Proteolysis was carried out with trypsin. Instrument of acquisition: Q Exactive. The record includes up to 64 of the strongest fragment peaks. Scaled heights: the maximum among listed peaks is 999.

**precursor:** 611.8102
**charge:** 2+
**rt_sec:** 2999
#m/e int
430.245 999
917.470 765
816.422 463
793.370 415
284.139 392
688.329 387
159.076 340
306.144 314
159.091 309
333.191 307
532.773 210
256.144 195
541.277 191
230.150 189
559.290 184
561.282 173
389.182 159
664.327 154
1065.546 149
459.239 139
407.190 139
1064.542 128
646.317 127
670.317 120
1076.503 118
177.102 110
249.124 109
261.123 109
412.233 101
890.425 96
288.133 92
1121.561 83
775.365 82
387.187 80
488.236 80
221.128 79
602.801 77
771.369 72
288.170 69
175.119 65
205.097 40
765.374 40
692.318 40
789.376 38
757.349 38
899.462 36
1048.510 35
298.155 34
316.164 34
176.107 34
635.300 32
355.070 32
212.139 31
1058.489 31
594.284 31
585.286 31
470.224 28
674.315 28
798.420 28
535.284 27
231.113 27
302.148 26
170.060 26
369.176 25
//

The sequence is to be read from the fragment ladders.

A precursor at m/z 611.8102 with charge 2+ means a neutral mass of 1221.606 Da.

y series read C-terminus first; origin at water plus a proton (19.018):
y2 333.191: +314.173 = possibly K + W
y3 430.245: +97.054 = P
y4 559.290: +129.045 = E
y5 688.329: +129.039 = E
y6 816.422: +128.093 = K
y7 917.470: +101.048 = T
y8 1064.542: +147.072 = F
y9 1121.561: +57.019 = G
The last y ion falls 101.05 short of MH+, which corresponds to T

Series: b; read from: N-terminus; start: a proton (1.007):
b2 159.076: +158.069 = possibly A + S, or G + T
b3 306.144: +147.068 = F
b4 407.190: +101.046 = T
b5 535.284: +128.094 = K
b6 664.327: +129.043 = E
b7 793.370: +129.043 = E
b8 890.425: +97.055 = P
b9 1076.503: +186.078 = W
What is left from the last b ion to MH+ less water: 128.10 = K

TGFTKEEPWK matches; calculated mass 1221.603 Da.

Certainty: 0.99
Marked peaks:
333.191 y2
430.245 y3
559.290 y4
688.329 y5
816.422 y6
917.470 y7
459.239 y7²⁺
1064.542 y8
532.773 y8²⁺
1121.561 y9
561.282 y9²⁺
159.076 b2
306.144 b3
407.190 b4
535.284 b5
664.327 b6
793.370 b7
890.425 b8
1076.503 b9
316.164 y2-NH3
412.233 y3-H2O
541.277 y4-H2O
670.317 y5-H2O
798.420 y6-H2O
899.462 y7-H2O
288.133 b3-H2O
389.182 b4-H2O
646.317 b6-H2O
775.365 b7-H2O
1058.489 b9-H2O
765.374 a7
1048.510 a9
602.801 precursor-H2O²⁺
177.102 internal GF-CO
205.097 internal GF
212.139 internal TK-H2O
221.128 internal FT-CO
230.150 internal TK
231.113 internal FT-H2O
249.124 internal FT
256.144 internal PW-CO
284.139 internal PW
369.176 internal KEE-H2O
387.187 internal KEE
488.236 internal TKEE
159.091 Imm-W
1065.546 y8+i